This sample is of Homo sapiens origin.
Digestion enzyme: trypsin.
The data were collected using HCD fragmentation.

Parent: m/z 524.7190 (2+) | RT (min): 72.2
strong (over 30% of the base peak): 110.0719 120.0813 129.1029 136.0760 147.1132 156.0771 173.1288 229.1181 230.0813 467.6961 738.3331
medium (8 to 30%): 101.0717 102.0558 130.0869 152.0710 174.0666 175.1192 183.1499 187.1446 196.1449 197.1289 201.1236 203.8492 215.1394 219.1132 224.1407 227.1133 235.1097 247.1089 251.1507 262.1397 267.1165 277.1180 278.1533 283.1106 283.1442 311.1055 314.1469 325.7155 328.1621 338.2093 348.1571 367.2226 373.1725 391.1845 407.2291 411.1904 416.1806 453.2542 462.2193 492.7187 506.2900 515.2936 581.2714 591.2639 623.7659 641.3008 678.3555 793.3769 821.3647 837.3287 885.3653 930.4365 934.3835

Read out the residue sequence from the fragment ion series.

A precursor at m/z 524.7190 with charge 2+ means a neutral mass of 1047.423 Da.

Starting from water plus a proton (19.018), the y series reads from the C-terminus:
y1 147.1132: +128.0954 = K
y2 262.1397: +115.0265 = D
y3 391.1845: +129.0448 = E
y4 462.2193: +71.0348 = A
y5 591.2639: +129.0446 = E
y6 738.3331: +147.0692 = F
y7 885.3653: +147.0322 = M(+15.99)
The last y ion falls 163.07 short of MH+, which corresponds to Y

The peptide assignment is YM[Oxidation]FEAEDK, for which the calculated mass is 1047.422 Da.

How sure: 99%
Labelled peaks: imm(Y) (136.0760), y6 (738.3331), y1-H2O (129.1029), y1 (147.1132), imm(F) (120.0813), y4 (462.2193), y2 (262.1397), y1-NH3 (130.0869), b2-CH4SO (247.1089), b2 (311.1055), y5 (591.2639), parent-CH4SO++ (492.7187), imm(E) (102.0558), y7 (885.3653), a2 (283.1106), internal FEA (348.1571), y7-CH4SO (821.3647), y3-H2O (373.1725), y3 (391.1845)